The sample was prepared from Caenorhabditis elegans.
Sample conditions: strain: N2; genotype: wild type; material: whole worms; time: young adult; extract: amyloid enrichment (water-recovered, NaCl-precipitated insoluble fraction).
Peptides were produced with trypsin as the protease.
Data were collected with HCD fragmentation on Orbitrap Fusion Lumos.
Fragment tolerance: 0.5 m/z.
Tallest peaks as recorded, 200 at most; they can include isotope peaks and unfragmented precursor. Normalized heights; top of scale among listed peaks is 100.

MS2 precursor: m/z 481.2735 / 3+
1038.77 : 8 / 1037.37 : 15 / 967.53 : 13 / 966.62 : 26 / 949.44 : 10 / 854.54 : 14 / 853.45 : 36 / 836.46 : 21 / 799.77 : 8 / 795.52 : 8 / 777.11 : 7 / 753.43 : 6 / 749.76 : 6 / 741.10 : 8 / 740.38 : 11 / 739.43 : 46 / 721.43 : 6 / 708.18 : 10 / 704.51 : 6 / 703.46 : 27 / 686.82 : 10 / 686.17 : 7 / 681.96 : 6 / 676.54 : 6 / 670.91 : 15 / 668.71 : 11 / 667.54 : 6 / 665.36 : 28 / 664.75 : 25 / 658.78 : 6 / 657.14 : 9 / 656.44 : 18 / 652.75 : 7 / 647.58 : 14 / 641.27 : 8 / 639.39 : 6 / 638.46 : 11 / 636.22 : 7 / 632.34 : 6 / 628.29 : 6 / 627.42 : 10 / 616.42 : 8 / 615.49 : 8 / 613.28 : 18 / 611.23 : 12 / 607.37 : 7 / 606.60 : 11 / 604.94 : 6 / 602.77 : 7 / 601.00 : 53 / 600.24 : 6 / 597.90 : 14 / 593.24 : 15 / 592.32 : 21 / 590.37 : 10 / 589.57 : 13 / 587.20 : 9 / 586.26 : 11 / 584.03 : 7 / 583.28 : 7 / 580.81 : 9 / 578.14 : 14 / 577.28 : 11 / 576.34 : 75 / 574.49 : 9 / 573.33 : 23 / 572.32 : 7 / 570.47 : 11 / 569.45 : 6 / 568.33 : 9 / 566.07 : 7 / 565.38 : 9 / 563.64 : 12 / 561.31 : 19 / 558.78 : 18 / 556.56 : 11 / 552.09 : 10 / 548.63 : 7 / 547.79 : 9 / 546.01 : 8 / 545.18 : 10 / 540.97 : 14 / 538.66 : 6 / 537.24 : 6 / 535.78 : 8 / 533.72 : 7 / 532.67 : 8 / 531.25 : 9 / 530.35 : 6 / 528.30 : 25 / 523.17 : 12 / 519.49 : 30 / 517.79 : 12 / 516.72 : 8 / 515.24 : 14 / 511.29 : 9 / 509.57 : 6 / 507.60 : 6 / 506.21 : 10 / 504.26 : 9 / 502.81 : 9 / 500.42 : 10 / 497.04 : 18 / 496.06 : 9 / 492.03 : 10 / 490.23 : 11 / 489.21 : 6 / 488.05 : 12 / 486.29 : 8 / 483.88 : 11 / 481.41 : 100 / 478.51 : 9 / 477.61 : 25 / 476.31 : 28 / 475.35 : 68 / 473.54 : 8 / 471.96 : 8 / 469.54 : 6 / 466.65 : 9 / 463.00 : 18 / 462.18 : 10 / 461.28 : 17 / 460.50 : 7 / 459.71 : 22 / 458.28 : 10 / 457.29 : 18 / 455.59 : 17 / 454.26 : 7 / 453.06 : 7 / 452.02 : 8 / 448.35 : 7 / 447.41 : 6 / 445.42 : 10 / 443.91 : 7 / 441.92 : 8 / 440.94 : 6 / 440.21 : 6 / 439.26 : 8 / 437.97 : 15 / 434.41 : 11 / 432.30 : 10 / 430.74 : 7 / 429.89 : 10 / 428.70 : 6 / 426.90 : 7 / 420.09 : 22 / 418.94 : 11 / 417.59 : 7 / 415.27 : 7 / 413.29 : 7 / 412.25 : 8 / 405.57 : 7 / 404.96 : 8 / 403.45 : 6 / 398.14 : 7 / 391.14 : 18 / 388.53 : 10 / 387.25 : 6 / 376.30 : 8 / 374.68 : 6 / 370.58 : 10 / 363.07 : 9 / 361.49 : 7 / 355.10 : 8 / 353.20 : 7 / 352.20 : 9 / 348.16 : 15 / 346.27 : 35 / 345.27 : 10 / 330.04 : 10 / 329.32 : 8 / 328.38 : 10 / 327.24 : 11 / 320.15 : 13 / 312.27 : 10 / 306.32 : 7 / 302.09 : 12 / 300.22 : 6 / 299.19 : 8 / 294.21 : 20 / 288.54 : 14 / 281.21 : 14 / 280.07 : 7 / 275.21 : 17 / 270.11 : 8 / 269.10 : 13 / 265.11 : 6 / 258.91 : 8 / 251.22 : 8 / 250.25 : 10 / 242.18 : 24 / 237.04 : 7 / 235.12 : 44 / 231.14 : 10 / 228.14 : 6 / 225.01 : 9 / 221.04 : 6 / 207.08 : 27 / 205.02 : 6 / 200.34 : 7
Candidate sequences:
- LKYALNYTEAKK | very strong, 99%
Mods: none | Formula: C67H108N16O19 | Calculated monoisotopic mass: 1440.7977 Da | Precursor error: +0.7 ppm | Cleavages seen: 10 of 11 | Source protein: Small ribosomal subunit protein eS4 (rps-4, Q9N3X2) | Location: 51-62 | Precursor neutral mass: 1440.799 Da
Assigned peaks: 576.34 (y5), 475.35 (y4), 601.00 (y10²⁺), 739.43 (y6), 853.45 (y7), 346.27 (y3), 519.49 (y9²⁺), 665.36 (y11²⁺), 703.46 (b6), 966.62 (y8), 242.18 (b2), 275.21 (y2), 854.54 (y7 M+1), 740.38 (y6 M+1), 577.28 (y5 M+1), 704.51 (b6 M+1)